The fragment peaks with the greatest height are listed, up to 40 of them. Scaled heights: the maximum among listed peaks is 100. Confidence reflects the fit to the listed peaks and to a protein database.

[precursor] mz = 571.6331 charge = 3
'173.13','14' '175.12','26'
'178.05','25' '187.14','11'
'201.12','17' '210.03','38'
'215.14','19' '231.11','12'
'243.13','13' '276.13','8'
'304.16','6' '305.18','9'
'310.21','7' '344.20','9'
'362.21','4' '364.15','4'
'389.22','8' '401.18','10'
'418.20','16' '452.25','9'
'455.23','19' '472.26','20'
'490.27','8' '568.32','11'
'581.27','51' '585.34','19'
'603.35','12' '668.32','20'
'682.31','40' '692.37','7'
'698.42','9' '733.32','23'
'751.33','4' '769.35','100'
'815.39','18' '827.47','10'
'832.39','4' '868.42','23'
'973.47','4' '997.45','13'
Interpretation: QFLTLLEVSTYNER (99%)
Chemical formula: C77H121N19O25 | Monoisotopic mass: 1711.8781 Da | Error: -0.4 ppm | Matched intensity: 65% | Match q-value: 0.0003 | Measured neutral mass: 1711.877 Da | Stretches of unproven order: Q1-F2
Peaks accounted for:
- 175.12: y1
- 304.16: y2
- 418.20: y3
- 581.27: y4
- 682.31: y5
- 769.35: y6
- 868.42: y7
- 997.45: y8
- 276.13: b2
- 389.22: b3
- 490.27: b4
- 603.35: b5
- 401.18: y3-NH3
- 751.33: y6-H2O
- 472.26: b4-H2O
- 585.34: b5-H2O
- 698.42: b6-H2O
- 827.47: b7-H2O
- 187.14: LT-CO internal
- 215.14: LT internal
- 243.13: LE internal
- 344.20: FLT-H2O internal
- 362.21: FLT internal

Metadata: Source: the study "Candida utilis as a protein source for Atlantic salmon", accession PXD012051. Origin (species): Salmo salar. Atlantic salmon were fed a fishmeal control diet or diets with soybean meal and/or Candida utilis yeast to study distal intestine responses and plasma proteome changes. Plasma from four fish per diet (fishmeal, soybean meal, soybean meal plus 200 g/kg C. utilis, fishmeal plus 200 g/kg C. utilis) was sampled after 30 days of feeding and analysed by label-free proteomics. Recorded for this sample: material: blood plasma. The proteins were cleaved with trypsin. Which instrument? Q Exactive.